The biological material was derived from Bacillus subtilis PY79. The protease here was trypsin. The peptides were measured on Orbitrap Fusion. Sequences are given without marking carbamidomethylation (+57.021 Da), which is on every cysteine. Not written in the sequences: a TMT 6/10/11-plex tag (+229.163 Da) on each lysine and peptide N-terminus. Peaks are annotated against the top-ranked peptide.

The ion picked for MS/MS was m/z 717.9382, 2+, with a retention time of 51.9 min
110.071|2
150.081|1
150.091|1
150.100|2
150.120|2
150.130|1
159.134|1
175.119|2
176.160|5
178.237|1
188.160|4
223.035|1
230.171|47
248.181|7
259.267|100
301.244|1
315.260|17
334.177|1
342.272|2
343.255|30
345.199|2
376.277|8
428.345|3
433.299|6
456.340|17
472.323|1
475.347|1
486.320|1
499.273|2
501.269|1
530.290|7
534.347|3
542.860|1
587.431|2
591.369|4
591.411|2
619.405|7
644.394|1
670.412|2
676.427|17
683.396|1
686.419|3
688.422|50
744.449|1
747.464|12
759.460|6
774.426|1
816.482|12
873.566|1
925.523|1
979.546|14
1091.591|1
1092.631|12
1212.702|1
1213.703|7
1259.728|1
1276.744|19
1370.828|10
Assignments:
376.277  y1 +K
433.299  y2 +G
534.347  y3 +T
591.369  y4 +G
688.422  y5 +P
759.460  y6 +A
816.482  y7 +G
979.546  y8 +Y
1092.631  y9 +I
343.255  b1 +I
456.340  b2 +I
619.405  b3 +Y
676.427  b4 +G
747.464  b5 +A
670.412  y5-H2O
315.260  a1
428.345  a2
591.411  a3
334.177  internal-IYG
230.171  cleaved tag
Sequences that fit: {"IIYGAPGTGK": 0.99}
PTMs: only the fixed ones | Share of listed intensity explained: 58% | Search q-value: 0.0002 | Protein: Type II restriction enzyme BsuMI component YdiS (ydiS, O34885) | Residues: 35-44 | Protein's organism: Bacillus subtilis | Neutral mass: 1433.862 Da